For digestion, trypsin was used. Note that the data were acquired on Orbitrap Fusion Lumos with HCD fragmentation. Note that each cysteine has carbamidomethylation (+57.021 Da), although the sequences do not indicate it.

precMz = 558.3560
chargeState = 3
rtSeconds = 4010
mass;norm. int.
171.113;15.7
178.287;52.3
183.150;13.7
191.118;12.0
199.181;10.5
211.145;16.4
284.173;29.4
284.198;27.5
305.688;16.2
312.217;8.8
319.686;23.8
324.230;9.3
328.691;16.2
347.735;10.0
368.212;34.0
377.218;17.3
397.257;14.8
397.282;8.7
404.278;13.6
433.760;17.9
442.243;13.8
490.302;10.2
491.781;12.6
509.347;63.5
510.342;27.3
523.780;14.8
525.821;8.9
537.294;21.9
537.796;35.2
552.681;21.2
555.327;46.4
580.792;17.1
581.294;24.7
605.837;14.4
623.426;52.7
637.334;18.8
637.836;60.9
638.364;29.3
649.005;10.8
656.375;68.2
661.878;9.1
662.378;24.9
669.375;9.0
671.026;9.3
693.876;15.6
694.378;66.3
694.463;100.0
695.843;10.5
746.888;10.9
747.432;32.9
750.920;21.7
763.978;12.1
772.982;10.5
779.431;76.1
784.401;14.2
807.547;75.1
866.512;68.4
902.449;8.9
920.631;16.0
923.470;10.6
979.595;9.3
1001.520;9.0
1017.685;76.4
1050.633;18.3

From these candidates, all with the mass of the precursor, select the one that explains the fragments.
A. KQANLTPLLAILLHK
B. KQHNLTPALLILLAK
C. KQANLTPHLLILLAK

The answer is A.

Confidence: secure
Peaks accounted for: 284.17: y2 | 397.26: y3 | 510.34: y4 | 623.43: y5 | 312.22: y5²⁺ | 694.46: y6 | 347.74: y6²⁺ | 807.55: y7 | 404.28: y7²⁺ | 920.63: y8 | 1017.69: y9 | 509.35: y9²⁺ | 772.98: y14²⁺ | 442.24: b4 | 555.33: b5 | 656.38: b6 | 328.69: b6²⁺ | 377.22: b7²⁺ | 866.51: b8 | 433.76: b8²⁺ | 979.60: b9 | 490.30: b9²⁺ | 1050.63: b10 | 525.82: b10²⁺ | 763.98: b14²⁺ | 638.36: b6-H2O | 319.69: b6-H2O²⁺ | 368.21: b7-H2O²⁺ | 552.68: parent-NH3³⁺ | 183.15: internal PL-CO | 211.15: internal PL | 324.23: internal PLL